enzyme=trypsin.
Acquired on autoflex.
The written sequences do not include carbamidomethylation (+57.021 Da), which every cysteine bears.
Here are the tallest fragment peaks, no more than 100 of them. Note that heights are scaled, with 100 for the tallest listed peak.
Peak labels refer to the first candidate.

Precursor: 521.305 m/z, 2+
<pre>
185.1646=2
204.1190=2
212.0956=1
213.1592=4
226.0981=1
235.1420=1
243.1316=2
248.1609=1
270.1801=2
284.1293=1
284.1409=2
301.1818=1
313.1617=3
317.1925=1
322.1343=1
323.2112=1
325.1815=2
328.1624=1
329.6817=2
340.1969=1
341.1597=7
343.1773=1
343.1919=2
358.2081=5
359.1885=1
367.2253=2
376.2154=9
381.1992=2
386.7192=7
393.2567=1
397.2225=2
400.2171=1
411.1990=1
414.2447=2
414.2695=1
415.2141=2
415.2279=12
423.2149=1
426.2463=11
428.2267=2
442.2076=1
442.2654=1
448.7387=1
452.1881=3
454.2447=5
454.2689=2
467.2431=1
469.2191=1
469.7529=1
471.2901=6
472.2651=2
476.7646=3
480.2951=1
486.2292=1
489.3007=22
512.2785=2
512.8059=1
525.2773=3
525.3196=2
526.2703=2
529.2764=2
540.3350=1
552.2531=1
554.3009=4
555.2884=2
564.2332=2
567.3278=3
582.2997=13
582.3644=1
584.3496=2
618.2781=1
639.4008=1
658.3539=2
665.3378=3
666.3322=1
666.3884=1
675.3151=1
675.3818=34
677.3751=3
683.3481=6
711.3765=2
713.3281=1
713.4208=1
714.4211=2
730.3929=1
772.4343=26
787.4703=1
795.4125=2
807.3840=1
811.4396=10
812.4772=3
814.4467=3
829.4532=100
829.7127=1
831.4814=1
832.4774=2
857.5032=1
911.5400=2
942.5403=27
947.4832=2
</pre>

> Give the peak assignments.
y2 +TK 248.1609, y3 +Q 376.2154, y4 +I 489.3007, y5 +W 675.3818, y6 +P 772.4343, y6²⁺ 386.7192, y7 +G 829.4532, y7²⁺ 415.2279, y8 +I 942.5403, b2 +VI 213.1592, b3 +G 270.1801, b6 +PWI 666.3884, y3-H2O 358.2081, y3-NH3 359.1885, y4-H2O 471.2901, y5-NH3 658.3539, y5-NH3²⁺ 329.6817, y7-H2O 811.4396, a2 185.1646, internal PW 284.1409, internal GPW 341.1597, internal PWI 397.2225, internal WIQ 428.2267, internal IGPW 454.2447, internal PWIQ 525.2773, internal WIQT 529.2764

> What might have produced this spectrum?
VIGPWIQTK (99%)

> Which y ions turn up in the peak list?
y2, y3, y4, y5, y6, y7 and y8.

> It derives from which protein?
Alpha-actinin-1 (ACTN1, P12814), residues 641 to 649.

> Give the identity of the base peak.
The signal at m/z 829.4532 is annotated y7: the last 7 residues (GPWIQTK), charge 1+.